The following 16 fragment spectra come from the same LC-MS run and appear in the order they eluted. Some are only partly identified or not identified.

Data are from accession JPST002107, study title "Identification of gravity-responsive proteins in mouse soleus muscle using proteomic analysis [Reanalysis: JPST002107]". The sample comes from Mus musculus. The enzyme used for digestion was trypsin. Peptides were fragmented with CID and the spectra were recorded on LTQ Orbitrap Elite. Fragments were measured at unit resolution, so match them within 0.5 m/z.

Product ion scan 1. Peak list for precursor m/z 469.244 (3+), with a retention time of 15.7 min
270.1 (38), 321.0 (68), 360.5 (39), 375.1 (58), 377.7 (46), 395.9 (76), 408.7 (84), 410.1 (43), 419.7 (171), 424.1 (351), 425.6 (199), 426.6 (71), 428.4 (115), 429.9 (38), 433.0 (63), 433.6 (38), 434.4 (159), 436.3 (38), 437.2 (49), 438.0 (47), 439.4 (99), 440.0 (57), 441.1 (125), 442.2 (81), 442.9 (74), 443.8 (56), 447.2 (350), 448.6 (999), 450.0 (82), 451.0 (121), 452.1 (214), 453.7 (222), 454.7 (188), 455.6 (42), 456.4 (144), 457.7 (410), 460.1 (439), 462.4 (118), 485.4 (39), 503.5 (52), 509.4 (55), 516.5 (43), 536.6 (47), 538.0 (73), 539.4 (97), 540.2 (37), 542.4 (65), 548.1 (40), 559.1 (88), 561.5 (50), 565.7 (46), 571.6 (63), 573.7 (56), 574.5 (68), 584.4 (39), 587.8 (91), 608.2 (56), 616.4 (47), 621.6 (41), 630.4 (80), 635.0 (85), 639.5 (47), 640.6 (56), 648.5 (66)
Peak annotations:
424.1: b3
434.4: y7 2+
539.4: b4
630.4: b10 2+
540.2: b4 isotope
Possible identities:
- [Carbamidomethyl]-HKTDLNHENLK: 30%
- HK[Carbamidomethyl]TDLNHENLK: 25%
- H[Carbamidomethyl]KTDLNHENLK: 15%

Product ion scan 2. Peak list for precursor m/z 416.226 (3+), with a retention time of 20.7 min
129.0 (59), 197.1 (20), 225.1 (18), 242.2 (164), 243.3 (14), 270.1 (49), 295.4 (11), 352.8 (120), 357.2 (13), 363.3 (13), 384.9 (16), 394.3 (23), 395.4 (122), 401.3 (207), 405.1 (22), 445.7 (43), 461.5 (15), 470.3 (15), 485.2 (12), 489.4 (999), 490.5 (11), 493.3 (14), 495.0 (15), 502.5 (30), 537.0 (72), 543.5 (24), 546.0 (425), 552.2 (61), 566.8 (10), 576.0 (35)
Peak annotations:
489.4: y9 2+
546.0: y10 2+
242.2: a2 or y2-H2O
352.8: y6 2+
537.0: y10-H2O 2+
445.7: y8 2+
543.5: b5
Possible identities:
- [Carbamidomethyl]-VLSGEDKSNIK: 85%

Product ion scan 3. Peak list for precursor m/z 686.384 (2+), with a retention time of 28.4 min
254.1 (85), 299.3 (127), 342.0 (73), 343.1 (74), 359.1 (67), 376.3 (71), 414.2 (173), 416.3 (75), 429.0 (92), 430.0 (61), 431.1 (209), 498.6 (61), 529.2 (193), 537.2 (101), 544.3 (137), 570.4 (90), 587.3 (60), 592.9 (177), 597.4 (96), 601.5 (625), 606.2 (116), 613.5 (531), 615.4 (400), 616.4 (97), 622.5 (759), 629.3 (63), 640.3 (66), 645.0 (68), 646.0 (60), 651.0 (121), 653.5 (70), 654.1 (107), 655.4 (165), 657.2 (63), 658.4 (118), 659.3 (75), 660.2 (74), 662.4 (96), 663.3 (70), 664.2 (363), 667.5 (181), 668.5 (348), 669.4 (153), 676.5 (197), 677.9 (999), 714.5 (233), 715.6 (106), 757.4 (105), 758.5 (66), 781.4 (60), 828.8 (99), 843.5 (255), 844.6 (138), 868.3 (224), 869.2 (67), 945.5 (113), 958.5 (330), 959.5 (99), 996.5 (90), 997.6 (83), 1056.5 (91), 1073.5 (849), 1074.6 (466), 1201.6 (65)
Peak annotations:
1073.5: y9
601.5: y10 2+
613.5: b10 2+
1074.6: y9 isotope
615.4: y5
958.5: y8
843.5: y7
714.5: y6
529.2: b4
414.2: b3
844.6: y7 isotope
544.3: y4
299.3: b2
658.4: b5
715.6: y6 isotope
757.4: b6
537.2: y9 2+
959.5: y8 isotope
616.4: y5 isotope
597.4: y5-H2O
1056.5: y9-NH3
416.3: y3
758.5: b6 isotope
640.3: b5-H2O
1201.6: y10
Possible identities:
- [Carbamidomethyl]-LKDDEVAQLRK: 80%

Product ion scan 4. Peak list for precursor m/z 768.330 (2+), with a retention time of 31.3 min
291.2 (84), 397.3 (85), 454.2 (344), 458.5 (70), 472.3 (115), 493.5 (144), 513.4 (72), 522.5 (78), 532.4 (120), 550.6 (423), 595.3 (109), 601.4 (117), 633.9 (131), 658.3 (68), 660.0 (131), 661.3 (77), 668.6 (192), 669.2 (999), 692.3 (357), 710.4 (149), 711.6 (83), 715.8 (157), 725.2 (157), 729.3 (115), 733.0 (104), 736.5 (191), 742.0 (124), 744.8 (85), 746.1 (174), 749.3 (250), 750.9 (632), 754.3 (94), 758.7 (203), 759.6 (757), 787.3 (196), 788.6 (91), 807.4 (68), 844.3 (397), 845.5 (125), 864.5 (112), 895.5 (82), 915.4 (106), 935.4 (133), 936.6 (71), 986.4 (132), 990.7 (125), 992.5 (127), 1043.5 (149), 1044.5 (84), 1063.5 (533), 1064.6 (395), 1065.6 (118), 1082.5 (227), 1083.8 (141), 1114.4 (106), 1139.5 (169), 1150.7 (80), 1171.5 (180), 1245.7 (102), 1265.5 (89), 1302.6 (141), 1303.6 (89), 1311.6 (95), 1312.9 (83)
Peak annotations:
759.6: precursor-H2O 2+
844.3: b8
692.3: y7
454.2: b4
1082.5: y11
1171.5: b12
1043.5: b10
1302.6: b13
935.4: y10
845.5: b8 isotope
601.4: b5
729.3: b7
915.4: b9
1311.6: y13
1303.6: b13 isotope
1044.5: b10 isotope
522.5: b10 2+
513.4: b10-H2O 2+
936.6: y10 isotope
458.5: b9 2+
807.4: y8
658.3: b6
Possible identities:
- HSGD[Carbamidomethyl]FGADAQGAMSK: 40%
- [Carbamidomethyl]-HSGDFGADAQGAMSK: 20%
- H[Carbamidomethyl]SGDFGADAQGAMSK: 10%

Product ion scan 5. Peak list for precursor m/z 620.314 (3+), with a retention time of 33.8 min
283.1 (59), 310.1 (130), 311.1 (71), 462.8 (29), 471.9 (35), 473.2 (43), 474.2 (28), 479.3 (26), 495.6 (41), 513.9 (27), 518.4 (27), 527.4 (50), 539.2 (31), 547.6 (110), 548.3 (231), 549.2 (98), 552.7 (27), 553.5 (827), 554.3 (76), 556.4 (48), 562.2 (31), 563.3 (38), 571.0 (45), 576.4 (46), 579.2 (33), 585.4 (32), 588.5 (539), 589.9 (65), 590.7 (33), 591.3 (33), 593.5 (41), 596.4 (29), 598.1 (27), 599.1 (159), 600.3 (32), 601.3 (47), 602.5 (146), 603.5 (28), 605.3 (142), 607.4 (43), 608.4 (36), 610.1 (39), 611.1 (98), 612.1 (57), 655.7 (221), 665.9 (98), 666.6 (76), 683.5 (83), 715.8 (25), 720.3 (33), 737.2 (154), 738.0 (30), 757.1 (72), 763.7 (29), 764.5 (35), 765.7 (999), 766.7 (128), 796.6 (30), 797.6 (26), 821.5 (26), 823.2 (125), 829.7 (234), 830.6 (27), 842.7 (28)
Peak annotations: -
Possible identities: not identified

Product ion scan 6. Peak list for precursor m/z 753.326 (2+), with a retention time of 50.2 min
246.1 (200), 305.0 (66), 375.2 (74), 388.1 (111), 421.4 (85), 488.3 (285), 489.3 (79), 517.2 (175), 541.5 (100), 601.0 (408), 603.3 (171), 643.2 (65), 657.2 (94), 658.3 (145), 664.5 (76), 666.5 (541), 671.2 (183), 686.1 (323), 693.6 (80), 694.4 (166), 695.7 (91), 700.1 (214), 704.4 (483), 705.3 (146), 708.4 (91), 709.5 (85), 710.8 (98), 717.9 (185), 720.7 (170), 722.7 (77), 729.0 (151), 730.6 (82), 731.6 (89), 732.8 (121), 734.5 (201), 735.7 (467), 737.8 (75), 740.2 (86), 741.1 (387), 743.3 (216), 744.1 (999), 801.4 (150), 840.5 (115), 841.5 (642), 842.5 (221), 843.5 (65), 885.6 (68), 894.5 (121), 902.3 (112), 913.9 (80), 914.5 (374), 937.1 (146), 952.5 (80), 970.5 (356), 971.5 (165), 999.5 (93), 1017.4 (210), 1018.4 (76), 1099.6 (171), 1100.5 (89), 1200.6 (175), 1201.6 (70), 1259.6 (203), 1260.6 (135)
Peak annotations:
744.1: precursor-H2O 2+
841.5: y7
666.5: y11 2+ or b11 2+
704.4: y6
601.0: y10 2+
970.5: y8
488.3: y4
842.5: y7 isotope
246.1: y2
1200.6: y10
1099.6: y9
603.3: y5
971.5: y8 isotope
705.3: y6 isotope
1100.5: y9 isotope
421.4: y7 2+
952.5: y8-H2O
489.3: y4 isotope
1018.4: b8
375.2: y3
1201.6: y10 isotope
Possible identities:
- [Carbamyl]-MMTEEHTDLEAR: 85%

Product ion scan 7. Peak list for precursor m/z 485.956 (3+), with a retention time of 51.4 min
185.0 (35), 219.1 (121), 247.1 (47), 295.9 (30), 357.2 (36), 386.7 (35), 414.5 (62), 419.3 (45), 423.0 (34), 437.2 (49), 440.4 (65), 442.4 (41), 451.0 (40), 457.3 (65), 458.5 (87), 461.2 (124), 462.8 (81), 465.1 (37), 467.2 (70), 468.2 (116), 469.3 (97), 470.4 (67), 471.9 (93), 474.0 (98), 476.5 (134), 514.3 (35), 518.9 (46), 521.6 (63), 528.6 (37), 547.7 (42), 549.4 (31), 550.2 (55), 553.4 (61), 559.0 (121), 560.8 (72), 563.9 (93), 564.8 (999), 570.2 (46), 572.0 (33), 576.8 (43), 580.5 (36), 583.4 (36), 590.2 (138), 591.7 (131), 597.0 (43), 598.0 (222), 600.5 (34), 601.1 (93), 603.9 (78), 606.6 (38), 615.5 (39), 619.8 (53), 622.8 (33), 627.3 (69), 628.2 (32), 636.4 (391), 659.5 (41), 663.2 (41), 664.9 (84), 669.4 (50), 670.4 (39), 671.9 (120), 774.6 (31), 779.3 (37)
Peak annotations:
636.4: y11 2+
671.9: y12 2+
601.1: y10 2+
583.4: b6
357.2: b4
185.0: b2
Possible identities:
- IAATILTSPD[Carbamidomethyl]LRK: 50%
- IAATILTSPDLRK[Carbamidomethyl]: 10%

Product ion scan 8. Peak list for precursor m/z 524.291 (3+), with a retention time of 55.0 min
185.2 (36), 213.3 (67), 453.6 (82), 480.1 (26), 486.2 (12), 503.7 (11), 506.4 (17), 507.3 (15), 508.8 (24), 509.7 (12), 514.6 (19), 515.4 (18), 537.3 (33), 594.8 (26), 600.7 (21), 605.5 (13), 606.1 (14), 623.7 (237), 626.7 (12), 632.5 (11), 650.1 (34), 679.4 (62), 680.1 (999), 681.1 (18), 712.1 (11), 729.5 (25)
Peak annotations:
680.1: y12 2+
623.7: y11 2+
453.6: y12 3+
213.3: b2
185.2: a2
537.3: y9 2+
594.8: y10 2+
729.5: y13 2+
Possible identities:
- LVLGDNSLAIREN[Deamidated]R: 60%
- LVLGDN[Deamidated]SLAIRENR: 20%

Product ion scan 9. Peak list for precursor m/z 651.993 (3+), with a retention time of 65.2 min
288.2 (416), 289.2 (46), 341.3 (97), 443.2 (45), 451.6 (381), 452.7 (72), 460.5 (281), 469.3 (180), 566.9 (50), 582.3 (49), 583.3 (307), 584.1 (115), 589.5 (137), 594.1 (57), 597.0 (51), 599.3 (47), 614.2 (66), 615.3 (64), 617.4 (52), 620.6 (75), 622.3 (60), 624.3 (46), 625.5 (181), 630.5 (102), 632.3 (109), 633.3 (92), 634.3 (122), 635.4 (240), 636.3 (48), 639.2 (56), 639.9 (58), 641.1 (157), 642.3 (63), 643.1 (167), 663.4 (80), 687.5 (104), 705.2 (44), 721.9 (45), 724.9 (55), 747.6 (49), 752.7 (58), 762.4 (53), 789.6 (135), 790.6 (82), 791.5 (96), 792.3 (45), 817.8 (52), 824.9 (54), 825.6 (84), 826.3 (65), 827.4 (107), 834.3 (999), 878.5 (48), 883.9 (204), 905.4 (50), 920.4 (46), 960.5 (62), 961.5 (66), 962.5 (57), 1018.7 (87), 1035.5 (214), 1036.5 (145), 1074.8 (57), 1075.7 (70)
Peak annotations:
834.3: b14 2+
288.2: y2
451.6: b8-H2O 2+
583.3: y9 2+
460.5: y7 2+ or b8 2+
1035.5: b9
469.3: b12 3+
641.1: y10 2+
1036.5: b9 isotope
789.6: b7
791.5: y6
790.6: b7 isotope
663.4: y5
582.3: b10 2+
920.4: b8
792.3: y6 isotope
Possible identities:
- SSKELEDMN[Deamidated]QKLFDLR: 90%
- SSKELEDMNQ[Deamidated]KLFDLR: 10%

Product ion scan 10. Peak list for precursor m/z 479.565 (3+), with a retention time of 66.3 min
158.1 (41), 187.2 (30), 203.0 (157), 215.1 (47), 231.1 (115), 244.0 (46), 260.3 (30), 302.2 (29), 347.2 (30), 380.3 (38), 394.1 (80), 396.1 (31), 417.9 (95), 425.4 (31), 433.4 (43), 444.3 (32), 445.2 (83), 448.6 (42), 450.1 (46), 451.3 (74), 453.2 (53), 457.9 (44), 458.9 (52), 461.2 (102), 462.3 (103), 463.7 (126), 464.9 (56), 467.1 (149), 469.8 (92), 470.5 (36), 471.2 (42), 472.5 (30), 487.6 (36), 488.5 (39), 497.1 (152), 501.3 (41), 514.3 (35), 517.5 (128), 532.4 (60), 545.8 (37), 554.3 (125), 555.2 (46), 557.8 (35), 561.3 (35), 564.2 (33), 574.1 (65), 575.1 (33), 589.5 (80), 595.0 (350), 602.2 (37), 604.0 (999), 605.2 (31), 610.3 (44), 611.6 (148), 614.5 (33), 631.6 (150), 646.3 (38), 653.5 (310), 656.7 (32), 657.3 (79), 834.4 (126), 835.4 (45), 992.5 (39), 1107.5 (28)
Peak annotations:
604.0: y12 2+
595.0: y12-H2O 2+
203.0: a2
497.1: b10 2+
231.1: b2
462.3: a5
589.5: b12 2+
501.3: y5
545.8: b11 2+
602.2: y6
444.3: y4
347.2: y3
260.3: y2
Possible identities:
- ETSTASEETGPSIK: 45%

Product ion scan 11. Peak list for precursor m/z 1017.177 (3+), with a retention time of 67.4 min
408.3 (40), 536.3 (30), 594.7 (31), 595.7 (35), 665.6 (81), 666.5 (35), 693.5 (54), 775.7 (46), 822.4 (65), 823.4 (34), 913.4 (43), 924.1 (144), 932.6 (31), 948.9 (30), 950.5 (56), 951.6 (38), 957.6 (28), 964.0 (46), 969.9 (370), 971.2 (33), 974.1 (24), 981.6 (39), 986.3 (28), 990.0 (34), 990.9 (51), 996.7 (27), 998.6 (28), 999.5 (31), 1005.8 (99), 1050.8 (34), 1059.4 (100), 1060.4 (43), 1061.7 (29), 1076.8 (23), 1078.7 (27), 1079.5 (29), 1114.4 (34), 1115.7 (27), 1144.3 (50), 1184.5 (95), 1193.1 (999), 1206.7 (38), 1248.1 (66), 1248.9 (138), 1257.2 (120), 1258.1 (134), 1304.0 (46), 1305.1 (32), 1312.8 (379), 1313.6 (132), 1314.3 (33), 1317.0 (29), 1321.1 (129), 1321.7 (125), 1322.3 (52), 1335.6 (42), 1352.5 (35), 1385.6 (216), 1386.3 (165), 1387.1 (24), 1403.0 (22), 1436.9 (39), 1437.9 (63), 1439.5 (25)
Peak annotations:
1193.1: y21 2+
969.9: y25 3+
1385.6: y24 2+
924.1: y24 3+
1321.1: y23 2+
1257.2: y22 2+
1059.4: y18 2+
665.6: b6
822.4: y7
1437.9: b26 2+
950.5: y8
693.5: y6
1144.3: y20 2+
775.7: y13 2+
1335.6: y11
408.3: b4
1436.9: y12
951.6: y8 isotope
666.5: b6 isotope
823.4: y7 isotope
536.3: b5
1115.7: y19 2+
1078.7: y9
Possible identities:
- AAHKQEPGLGFSFELTEQQKEFQATAR via the M+1 peak: 80%

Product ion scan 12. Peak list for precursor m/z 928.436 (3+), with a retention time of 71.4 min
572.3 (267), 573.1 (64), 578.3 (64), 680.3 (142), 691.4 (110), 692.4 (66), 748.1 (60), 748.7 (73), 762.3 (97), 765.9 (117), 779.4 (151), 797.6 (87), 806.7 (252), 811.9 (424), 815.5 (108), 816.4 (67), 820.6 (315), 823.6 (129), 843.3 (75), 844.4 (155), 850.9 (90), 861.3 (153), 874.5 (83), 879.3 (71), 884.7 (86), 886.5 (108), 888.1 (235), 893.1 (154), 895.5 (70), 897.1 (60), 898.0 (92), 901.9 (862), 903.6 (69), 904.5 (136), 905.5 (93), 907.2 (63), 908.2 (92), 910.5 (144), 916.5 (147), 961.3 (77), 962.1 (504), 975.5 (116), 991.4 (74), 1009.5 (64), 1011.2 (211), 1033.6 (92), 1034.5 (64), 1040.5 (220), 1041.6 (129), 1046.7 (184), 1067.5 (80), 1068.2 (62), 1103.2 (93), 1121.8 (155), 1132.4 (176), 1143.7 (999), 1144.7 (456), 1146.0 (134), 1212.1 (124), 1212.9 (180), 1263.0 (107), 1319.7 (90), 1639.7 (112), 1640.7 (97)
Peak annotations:
1143.7: y11
1144.7: y11 isotope
820.6: b14 2+
572.3: y11 2+
888.1: y16 2+
1011.2: y18 2+
1046.7: y10 or b19 2+
1132.4: y20 2+
844.4: b8-NH3
861.3: b8
904.5: y8 or b16 2+
823.6: y15 2+
1212.1: y21 2+
765.9: y14 2+
975.5: y9
1639.7: b14
691.4: y6
886.5: y8-H2O
1263.0: y22 2+
762.3: b7
1640.7: b14 isotope
1103.2: b20 2+
1319.7: y23 2+
1067.5: y19 2+
843.3: b8-H2O
991.4: b9-NH3
895.5: b16-H2O 2+
578.3: y5
Possible identities:
- GSNTC[Carbamidomethyl]ELVFEDC[Carbamidomethyl]KVPAANVLSQESK via the M+1 peak: 45%

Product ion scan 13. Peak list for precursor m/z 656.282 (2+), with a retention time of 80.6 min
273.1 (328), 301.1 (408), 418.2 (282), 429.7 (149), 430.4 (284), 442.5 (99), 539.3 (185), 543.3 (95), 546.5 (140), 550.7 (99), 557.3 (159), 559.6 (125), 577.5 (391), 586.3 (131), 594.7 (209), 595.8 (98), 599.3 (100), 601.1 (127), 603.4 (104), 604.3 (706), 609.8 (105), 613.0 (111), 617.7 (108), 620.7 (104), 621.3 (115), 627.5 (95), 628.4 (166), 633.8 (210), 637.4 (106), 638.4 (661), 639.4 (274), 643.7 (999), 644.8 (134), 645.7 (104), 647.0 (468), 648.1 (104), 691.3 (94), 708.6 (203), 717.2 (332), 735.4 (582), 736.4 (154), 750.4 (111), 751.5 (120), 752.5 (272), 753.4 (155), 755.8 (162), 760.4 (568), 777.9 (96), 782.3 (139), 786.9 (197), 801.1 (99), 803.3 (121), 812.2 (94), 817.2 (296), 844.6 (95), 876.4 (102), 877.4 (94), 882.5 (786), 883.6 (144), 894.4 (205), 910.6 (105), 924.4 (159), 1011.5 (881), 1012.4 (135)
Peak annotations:
1011.5: y7
882.5: y6
604.3: y4
735.4: y5
647.0: precursor-H2O 2+
301.1: b2
577.5: b4
273.1: a2
418.2: y3
894.4: b6
736.4: y5 isotope
883.6: y6 isotope
1012.4: y7 isotope
876.4: b6-H2O
599.3: y8 2+
Possible identities:
- [Carbamidomethyl]-GWEFMWNER: 70%

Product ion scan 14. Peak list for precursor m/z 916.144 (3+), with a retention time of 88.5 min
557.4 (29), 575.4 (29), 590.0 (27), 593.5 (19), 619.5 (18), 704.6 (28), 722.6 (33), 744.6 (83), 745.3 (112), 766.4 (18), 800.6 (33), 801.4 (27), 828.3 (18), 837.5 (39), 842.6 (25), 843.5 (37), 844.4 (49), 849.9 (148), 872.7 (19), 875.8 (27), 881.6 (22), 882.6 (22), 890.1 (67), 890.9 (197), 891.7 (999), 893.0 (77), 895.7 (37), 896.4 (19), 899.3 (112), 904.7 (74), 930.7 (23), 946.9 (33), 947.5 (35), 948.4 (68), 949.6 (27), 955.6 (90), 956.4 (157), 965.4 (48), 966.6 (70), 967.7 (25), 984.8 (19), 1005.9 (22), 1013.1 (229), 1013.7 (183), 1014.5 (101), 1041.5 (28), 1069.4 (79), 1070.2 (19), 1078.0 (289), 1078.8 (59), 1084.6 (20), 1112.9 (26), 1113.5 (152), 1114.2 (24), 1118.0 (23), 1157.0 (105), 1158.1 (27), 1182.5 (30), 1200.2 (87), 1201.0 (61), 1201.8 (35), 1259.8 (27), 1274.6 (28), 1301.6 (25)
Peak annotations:
1078.0: y19 2+
1013.1: y18 2+
890.9: y16 2+
1113.5: y20 2+
1157.0: y21 2+
955.6: y17 2+
1200.2: y22 2+
744.6: y13 2+
966.6: b9
948.4: b9-H2O
837.5: b8
1041.5: b19 2+
949.6: b9-H2O isotope
842.6: y15 2+
967.7: b9 isotope
Possible identities:
- SLFSSAEN[Deamidated]EPPVPLVGNWRPPQPVK: 40%

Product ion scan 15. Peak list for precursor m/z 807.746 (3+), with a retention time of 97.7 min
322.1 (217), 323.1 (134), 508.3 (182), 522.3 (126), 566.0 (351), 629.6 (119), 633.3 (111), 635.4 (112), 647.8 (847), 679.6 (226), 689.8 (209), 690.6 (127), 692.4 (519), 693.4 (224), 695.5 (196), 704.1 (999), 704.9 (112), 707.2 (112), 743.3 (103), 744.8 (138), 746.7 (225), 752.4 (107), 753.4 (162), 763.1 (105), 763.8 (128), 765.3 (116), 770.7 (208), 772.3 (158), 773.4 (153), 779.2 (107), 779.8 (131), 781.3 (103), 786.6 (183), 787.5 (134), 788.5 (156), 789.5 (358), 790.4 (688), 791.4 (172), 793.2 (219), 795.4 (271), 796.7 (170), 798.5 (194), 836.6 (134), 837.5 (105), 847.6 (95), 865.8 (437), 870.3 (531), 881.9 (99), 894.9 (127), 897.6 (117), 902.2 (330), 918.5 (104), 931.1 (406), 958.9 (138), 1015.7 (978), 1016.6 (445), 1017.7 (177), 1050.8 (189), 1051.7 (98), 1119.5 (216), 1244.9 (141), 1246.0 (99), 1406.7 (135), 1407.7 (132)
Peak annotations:
704.1: b12 2+
1015.7: y9
790.4: y13 2+
692.4: y6
1016.6: y9 isotope
865.8: b15 2+
566.0: b10 2+
746.7: y19 3+
693.4: y6 isotope
322.1: y2
1119.5: y19 2+
1050.8: b19 2+
508.3: y9 2+
788.5: y7-NH3
1406.7: b12
1407.7: b12 isotope
522.3: y4
635.4: y5
752.4: b13 2+
918.5: y8
847.6: y14 2+
Possible identities:
- IANDNSLNHEYLPILGLAEFR plus a sodium ion in place of a proton (+21.982 Da), site not determined: 90%

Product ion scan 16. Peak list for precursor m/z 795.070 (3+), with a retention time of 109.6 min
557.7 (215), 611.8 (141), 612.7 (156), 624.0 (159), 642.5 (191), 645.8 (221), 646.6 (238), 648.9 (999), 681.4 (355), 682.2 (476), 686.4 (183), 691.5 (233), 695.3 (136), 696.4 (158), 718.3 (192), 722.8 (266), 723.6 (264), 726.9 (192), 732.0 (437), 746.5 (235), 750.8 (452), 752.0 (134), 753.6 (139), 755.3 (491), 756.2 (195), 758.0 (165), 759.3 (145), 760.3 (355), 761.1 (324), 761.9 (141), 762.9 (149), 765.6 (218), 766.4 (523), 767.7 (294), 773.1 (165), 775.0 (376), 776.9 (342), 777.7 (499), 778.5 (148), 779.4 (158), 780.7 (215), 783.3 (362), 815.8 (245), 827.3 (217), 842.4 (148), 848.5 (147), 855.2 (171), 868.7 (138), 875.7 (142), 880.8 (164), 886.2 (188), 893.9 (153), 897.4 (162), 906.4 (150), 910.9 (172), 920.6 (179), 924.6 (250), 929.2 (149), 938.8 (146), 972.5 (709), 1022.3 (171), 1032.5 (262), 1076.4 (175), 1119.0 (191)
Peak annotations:
755.3: b13 2+
681.4: b12 2+
691.5: y7
645.8: b11 2+
1119.0: b21 2+
855.2: y17 2+
696.4: y14 2+
875.7: y9
Possible identities:
- [Carbamidomethyl]-VFQDKDAMLNAAFALAADISSK: 30%